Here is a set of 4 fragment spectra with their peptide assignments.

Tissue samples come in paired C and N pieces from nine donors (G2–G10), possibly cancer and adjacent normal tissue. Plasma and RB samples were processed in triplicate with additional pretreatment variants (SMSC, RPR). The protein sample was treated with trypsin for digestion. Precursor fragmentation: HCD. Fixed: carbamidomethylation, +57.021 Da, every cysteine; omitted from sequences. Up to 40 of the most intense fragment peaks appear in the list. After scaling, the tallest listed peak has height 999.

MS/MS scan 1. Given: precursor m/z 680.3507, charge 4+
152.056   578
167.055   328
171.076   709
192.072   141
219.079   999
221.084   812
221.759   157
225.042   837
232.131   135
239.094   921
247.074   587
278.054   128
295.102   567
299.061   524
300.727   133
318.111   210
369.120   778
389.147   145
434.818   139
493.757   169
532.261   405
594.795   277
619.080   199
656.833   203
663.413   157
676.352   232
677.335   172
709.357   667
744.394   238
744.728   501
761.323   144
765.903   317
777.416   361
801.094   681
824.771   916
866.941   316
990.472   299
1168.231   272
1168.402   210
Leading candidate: DMAAVQRTLMALGSLAVTKNDGHYR
Posterior probability: 90%
Molecular formula: C115H192N36O36S2 | Precursor error: -0.2 ppm
Fragment matches:
532.261 y4+
761.323 y6+
990.472 y8+
709.357 y13++
765.903 y14++
866.941 y16++
744.394 y20+++
777.416 y21+++
801.094 y22+++
824.771 y23+++
247.074 b2+
318.111 b3+
389.147 b4+
493.757 b9++
594.795 b11++
219.079 a2+
744.728 y20+++ isotope

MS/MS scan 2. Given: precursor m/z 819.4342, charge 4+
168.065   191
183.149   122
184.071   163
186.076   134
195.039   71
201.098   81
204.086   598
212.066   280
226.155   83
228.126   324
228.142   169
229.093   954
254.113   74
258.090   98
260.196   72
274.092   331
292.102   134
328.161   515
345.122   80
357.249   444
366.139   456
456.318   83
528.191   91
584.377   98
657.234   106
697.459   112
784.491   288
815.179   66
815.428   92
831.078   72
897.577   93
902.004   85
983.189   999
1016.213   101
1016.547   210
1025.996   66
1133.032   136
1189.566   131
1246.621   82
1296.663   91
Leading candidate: NNVPCSPKVDFTLSSERDFALLSLQVPLK
Posterior probability: 90%
Molecular formula: C146H236N38O45S | Precursor error: +0.3 ppm
Fragment matches:
260.196 y2+
357.249 y3+
456.318 y4+
584.377 y5+
697.459 y6+
784.491 y7+
897.577 y8+
902.004 y16++
983.189 y26+++
1016.213 y27+++
229.093 b2+
328.161 b3+
1133.032 b20++
1189.566 b21++
831.078 b22+++
212.066 b2-NH3+
201.098 a2+
815.179 prec-NH3++++
226.155 PK internal
258.090 PC internal
345.122 PCS internal
815.428 prec-NH3++++ isotope
1016.547 y27+++ isotope

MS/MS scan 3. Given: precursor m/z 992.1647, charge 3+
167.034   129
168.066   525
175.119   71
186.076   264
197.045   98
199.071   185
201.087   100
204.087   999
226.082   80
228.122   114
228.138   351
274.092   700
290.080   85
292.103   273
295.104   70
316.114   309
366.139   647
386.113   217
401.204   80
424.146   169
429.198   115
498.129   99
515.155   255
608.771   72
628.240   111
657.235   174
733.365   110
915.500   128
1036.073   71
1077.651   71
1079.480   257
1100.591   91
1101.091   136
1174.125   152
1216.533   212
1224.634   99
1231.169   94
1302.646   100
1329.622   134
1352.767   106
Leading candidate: [Gln->pyro-Glu]-QNCELFEQLGEYKFQNALLVRYTK
Posterior probability: 90%
Molecular formula: C135H204N34O40S | Precursor error: +0.9 ppm
Fragment matches:
1077.651 y9+
1352.767 y11+
915.500 y15++
1036.073 y17++
1100.591 y18++
1174.125 y19++
226.082 b2+
386.113 b3+
515.155 b4+
628.240 b5+
498.129 b4-NH3+
1101.091 y18++ isotope
Likely interfering peptide: AEDLVGKSLYVSATVILHSGSDMVQAER/3 at m/z 992.51, with y1+ 175.119, b2+ 201.087, b3+ 316.114, b4+ 429.198, y6+ 733.365, y10+ 1079.480, y11+ 1216.533, y12+ 1329.622

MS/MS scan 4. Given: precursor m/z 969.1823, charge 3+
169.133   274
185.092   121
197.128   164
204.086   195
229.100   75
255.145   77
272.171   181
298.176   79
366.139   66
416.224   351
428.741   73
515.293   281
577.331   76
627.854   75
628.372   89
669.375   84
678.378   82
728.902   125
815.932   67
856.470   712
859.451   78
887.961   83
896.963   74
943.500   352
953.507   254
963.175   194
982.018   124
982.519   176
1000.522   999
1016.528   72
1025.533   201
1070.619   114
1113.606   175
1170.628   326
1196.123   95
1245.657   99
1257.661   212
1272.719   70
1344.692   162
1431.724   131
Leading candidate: PVTVTRTTITTTTTSSSGLGSPMIVGSPR
Posterior probability: 99%
Molecular formula: C122H213N35O44S | Precursor error: +0.8 ppm
Fragment matches:
272.171 y2+
416.224 y4+
515.293 y5+
628.372 y6+
856.470 y8+
943.500 y9+
1000.522 y10+
1113.606 y11+
1170.628 y12+
1257.661 y13+
1344.692 y14+
1431.724 y15+
197.128 b2+
298.176 b3+
1070.619 b10+
1272.719 b12+
896.963 b18++
953.507 b19++
982.018 b20++
1025.533 b21++
1196.123 b24++
1245.657 b25++
255.145 y2-NH3+
982.519 y10-H2O+
577.331 b11-H2O++
627.854 b12-H2O++
678.378 b13-H2O++
728.902 b14-H2O++
815.932 b16-H2O++
859.451 b17-H2O++
887.961 b18-H2O++
1016.528 b21-H2O++
169.133 a2+
963.175 prec-H2O+++
185.092 SP internal
229.100 PM internal